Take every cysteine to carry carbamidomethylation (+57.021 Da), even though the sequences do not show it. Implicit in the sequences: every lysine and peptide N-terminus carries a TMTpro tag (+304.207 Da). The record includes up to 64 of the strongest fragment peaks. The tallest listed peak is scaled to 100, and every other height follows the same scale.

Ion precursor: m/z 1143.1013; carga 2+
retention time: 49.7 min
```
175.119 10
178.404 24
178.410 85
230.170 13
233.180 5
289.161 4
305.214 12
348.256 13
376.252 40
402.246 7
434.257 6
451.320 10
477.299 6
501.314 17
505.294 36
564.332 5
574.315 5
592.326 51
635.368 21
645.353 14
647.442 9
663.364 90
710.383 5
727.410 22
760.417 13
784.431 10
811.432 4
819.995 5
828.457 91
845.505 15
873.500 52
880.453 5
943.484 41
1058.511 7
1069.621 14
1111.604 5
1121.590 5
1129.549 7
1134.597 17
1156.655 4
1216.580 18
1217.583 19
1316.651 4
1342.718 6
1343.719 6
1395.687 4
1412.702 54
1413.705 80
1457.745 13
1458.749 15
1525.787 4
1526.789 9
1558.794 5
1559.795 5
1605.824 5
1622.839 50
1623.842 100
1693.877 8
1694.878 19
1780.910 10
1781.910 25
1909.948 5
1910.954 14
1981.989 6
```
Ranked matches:
1) AESAPLPVSADDTPEVLNR (confidence 99%)
Monoisotopic mass: 2284.1871 Da
Matched intensity: 72%
Protein: Phosphatidate cytidylyltransferase 2 (CDS2, O95674)
Residues: 39-57
Precursor neutral mass: 2284.188 Da
Stretches of unproven order: P7-V8, P14-E15
Fragment annotation: {"y1": 175.119, "y2": 289.161, "tag ion": 305.214, "a1": 348.256, "b1": 376.252, "y3": 402.246, "a2": 477.299, "y4": 501.314, "b2": 505.294, "a3": 564.332, "b3-H2O": 574.315, "b3": 592.326, "a4": 635.368, "b4-H2O": 645.353, "b4": 663.364, "y6-NH3": 710.383, "y6": 727.410, "b5": 760.417, "y7-NH3": 811.432, "y7": 828.457, "a6": 845.505, "b6": 873.500, "y8": 943.484, "y9": 1058.511, "b8": 1069.621, "y10": 1129.549, "p-NH3++": 1134.597, "b9": 1156.655, "y11": 1216.580, "y11 13C": 1217.583, "b11": 1342.718, "b11 13C": 1343.719, "y13-NH3": 1395.687, "y13": 1412.702, "y13 13C": 1413.705, "b12": 1457.745, "b12 13C": 1458.749, "y14": 1525.787, "b13": 1558.794, "b13 13C": 1559.795, "y15-NH3": 1605.824, "y15": 1622.839, "y16": 1693.877, "y17": 1780.910, "y18": 1909.948}

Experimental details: Biological source: Homo sapiens. The digesting enzyme was trypsin. Mass spectrometer: Orbitrap Fusion Lumos. Fragmentation method: HCD.